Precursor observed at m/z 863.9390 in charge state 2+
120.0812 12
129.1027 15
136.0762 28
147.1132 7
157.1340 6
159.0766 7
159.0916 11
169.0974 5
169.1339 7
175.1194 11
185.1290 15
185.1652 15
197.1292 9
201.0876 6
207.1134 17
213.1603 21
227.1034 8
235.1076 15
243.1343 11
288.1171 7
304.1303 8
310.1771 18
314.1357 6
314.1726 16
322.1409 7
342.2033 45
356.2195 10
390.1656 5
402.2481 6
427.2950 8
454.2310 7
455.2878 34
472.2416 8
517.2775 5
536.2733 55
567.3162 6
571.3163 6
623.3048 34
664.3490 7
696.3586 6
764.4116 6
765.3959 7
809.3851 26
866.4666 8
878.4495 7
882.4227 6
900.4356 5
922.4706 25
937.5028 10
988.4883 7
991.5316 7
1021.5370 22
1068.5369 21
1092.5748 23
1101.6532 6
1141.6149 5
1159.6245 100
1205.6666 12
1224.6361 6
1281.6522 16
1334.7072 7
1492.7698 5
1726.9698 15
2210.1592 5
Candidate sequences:
1. YASAELAVLWSPEYK (99%)
Mods: none | Precursor mass error: +1.2 ppm
Explained peaks: y1-H2O+ 129.10, Y immonium 136.08, y1+ 147.11, W immonium 159.09, a2+ 207.11, b2+ 235.11, b3-H2O+ 304.13, y2+ 310.18, internal SPE 314.14, internal AEL 314.17, b3+ 322.14, internal PEY 390.17, y4+ 536.27, y5+ 623.30, y6+ 809.39, y7+ 922.47, y8+ 1021.54, y9+ 1092.57, y10+ 1205.67, y11+ 1334.71, y13+ 1492.77

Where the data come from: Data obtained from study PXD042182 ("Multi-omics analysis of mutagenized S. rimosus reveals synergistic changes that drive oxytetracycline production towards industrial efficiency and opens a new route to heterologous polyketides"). The sample is from Streptomyces rimosus subsp. rimosus. Conditions of this sample: material: cells. The digesting enzyme was trypsin. Instrument used: Q Exactive HF. Fragments with a clear isotope pattern were recalculated as singly charged ions.